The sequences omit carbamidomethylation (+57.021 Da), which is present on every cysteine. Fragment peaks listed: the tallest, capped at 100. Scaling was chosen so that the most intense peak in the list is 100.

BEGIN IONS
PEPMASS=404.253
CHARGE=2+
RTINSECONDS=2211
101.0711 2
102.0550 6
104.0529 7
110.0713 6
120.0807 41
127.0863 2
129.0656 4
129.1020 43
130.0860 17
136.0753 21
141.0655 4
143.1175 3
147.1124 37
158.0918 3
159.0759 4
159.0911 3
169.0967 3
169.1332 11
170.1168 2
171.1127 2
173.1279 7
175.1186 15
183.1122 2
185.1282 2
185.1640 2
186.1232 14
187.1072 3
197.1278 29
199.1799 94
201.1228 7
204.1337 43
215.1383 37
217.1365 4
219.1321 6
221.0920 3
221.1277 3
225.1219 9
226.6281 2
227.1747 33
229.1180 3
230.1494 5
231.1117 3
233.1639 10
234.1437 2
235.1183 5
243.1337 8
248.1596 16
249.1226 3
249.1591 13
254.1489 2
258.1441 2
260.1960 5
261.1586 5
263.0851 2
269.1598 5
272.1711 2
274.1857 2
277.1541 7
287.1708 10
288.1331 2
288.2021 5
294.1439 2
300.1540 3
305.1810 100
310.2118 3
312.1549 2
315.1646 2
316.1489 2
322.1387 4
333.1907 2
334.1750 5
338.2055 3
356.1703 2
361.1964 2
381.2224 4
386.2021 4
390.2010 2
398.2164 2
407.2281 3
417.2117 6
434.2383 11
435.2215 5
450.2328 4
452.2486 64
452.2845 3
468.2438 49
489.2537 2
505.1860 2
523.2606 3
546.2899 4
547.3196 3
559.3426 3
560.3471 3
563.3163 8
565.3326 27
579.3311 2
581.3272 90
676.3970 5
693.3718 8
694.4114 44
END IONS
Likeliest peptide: LLLYGTK, 98%
Elemental formula: C39H66N8O10; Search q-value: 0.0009; Observed mass: 806.491 Da
Marked peaks: y1-H2O = 129.1020 | y1-NH3 = 130.0860 | Y immonium = 136.0753 | int GT-H2O = 141.0655 | y1 = 147.1124 | int GT = 159.0759 | a2 = 199.1799 | int YG = 221.0920 | b2 = 227.1747 | y2-H2O = 230.1494 | y2 = 248.1596 | int LY-CO = 249.1591 | int LY = 277.1541 | y3-H2O = 287.1708 | y3 = 305.1810 | int YGT = 322.1387 | int LYG = 334.1750 | int LYGT = 435.2215 | y4-H2O = 450.2328 | y4 = 468.2438 | b5 = 560.3471 | y5-H2O = 563.3163 | y5 = 581.3272 | y6-H2O = 676.3970 | y6 = 694.4114

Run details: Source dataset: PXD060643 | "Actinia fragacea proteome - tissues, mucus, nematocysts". organism=Actinia fragacea. Proteome survey of the sea anemone Actinia fragacea, comparing the venomous nematocyst extract with four tissues (acrorhagi, tentacles, mesenteric filaments, column) and mucus secretion. Nematocysts were isolated from pooled tentacles of specimen batches, and tissues and mucus were dissected from three specimens, to catalogue toxins, antimicrobial peptides and other bioactive proteins. Experimental condition: material: nematocysts; extract: SDT buffer protein extract, trypsin digest. Enzymatic digestion was performed using trypsin. Measurements were performed with Q Exactive HF as the instrument.